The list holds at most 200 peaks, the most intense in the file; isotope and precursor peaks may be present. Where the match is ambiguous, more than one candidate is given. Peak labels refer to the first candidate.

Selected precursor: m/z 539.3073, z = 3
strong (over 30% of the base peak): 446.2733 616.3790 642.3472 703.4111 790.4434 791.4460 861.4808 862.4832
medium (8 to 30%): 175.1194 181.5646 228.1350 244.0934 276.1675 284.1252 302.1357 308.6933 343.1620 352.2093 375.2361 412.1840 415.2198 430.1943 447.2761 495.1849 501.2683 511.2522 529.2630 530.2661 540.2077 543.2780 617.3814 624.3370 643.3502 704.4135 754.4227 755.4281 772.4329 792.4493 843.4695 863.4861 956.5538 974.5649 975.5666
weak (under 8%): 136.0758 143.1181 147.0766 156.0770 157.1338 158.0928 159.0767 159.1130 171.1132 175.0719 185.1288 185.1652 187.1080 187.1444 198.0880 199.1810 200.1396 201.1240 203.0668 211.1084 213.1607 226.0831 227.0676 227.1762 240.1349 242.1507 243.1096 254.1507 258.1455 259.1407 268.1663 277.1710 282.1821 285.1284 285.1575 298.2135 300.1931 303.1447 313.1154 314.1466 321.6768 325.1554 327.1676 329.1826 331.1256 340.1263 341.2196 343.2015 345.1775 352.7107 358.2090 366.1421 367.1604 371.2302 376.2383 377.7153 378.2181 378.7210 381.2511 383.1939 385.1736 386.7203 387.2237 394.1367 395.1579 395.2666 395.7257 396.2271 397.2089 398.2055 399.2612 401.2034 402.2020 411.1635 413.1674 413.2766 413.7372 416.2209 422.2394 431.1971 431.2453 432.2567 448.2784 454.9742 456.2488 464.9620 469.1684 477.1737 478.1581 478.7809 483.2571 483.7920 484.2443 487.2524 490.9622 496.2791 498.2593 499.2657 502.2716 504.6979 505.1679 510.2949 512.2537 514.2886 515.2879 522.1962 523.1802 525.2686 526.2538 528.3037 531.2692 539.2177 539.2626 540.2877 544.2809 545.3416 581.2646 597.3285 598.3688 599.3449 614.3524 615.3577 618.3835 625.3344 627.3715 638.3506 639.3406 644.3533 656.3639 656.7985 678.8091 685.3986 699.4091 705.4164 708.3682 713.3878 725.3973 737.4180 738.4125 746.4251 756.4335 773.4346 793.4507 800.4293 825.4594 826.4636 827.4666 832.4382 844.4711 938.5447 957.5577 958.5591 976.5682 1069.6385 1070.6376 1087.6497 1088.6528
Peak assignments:
143.1181 → imm(K(ac))
147.0766 → internal SS-CO
157.1338 → internal LA-CO
158.0928 → y1-NH3
159.0767 → internal AS
159.1130 → internal SV-CO
171.1132 → internal AV
175.0719 → internal SS
175.1194 → y1
185.1288 → internal LA
185.1652 → internal VI-CO
187.1080 → internal SV
199.1810 → internal IL-CO
200.1396 → a2
201.1240 → internal VT
203.0668 → internal DS
211.1084 → b2-NH3
213.1607 → internal VI
227.1762 → internal IL
228.1350 → b2
240.1349 → internal SK(ac)-H2O
242.1507 → internal K(ac)A
244.0934 → internal QD
258.1455 → internal SK(ac)
259.1407 → y2-NH3
276.1675 → y2
277.1710 → y2 isotope
282.1821 → internal SVI-H2O
284.1252 → internal DSV-H2O
285.1284 → internal DSV-H2O isotope
298.2135 → internal ILA
300.1931 → internal SVI
302.1357 → internal DSV
308.6933 → y5 2+
313.1154 → internal QDS-H2O
325.1554 → b3-H2O
327.1676 → internal SSK(ac)-H2O
329.1826 → internal SK(ac)A
331.1256 → internal QDS
341.2196 → internal K(ac)AV
343.1620 → b3
343.2015 → y6-H2O 2+
345.1775 → internal SSK(ac)
352.2093 → y6 2+
352.7107 → y6 2+ isotope
358.2090 → y3-NH3
375.2361 → y3
376.2383 → y3 isotope
386.7203 → y7-H2O 2+
387.2237 → y7-H2O 2+ isotope
395.7257 → y7 2+
396.2271 → y7 2+ isotope
402.2020 → a4
412.1840 → b4-H2O
413.1674 → b4-NH3
413.2766 → internal SVIL
415.2198 → internal DSVI
416.2209 → internal DSVI isotope
422.2394 → y8-H2O 2+
430.1943 → b4
431.1971 → b4 isotope
431.2453 → y8 2+
446.2733 → y4
447.2761 → y4 isotope
448.2784 → y4 2nd isotope
478.7809 → y9-H2O 2+
501.2683 → a5
502.2716 → a5 isotope
511.2522 → b5-H2O
512.2537 → b5-H2O isotope
529.2630 → b5
530.2661 → b5 isotope
531.2692 → b5 2nd isotope
598.3688 → y5-H2O
614.3524 → a6
615.3577 → a6 isotope
616.3790 → y5
617.3814 → y5 isotope
618.3835 → y5 2nd isotope
624.3370 → b6-H2O
625.3344 → b6-H2O isotope
642.3472 → b6
643.3502 → b6 isotope
644.3533 → b6 2nd isotope
685.3986 → y6-H2O
703.4111 → y6
704.4135 → y6 isotope
705.4164 → y6 2nd isotope
737.4180 → b7-H2O
755.4281 → b7
756.4335 → b7 isotope
772.4329 → y7-H2O
773.4346 → y7-H2O isotope
790.4434 → y7
791.4460 → y7 isotope
792.4493 → y7 2nd isotope
793.4507 → y7 3rd isotope
826.4636 → b8
827.4666 → b8 isotope
843.4695 → y8-H2O
844.4711 → y8-H2O isotope
861.4808 → y8
862.4832 → y8 isotope
863.4861 → y8 2nd isotope
956.5538 → y9-H2O
957.5577 → y9-H2O isotope
958.5591 → y9-H2O 2nd isotope
974.5649 → y9
975.5666 → y9 isotope
976.5682 → y9 2nd isotope
1069.6385 → y10-H2O
1070.6376 → y10-H2O isotope
1087.6497 → y10
1088.6528 → y10 isotope
Assignment: VQDSVILASSK(ac)AVTR - 0.99
Molecular formula: C69H122N20O24 | Theoretical neutral mass: 1614.8941 Da | Mass error: +3.7 ppm | Bond coverage: 13 of 14 | Protein match: Proteasome subunit beta type-4 (PRE1, P22141) | Position in protein: 9-23 | Species: Saccharomyces cerevisiae

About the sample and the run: The sample is from Saccharomyces cerevisiae. Experimental condition: material: cells; medium: medium lacking leucine and uracil. The peptides come from proteins digested with trypsin. Fragmentation by HCD; spectra measured on Orbitrap Eclipse.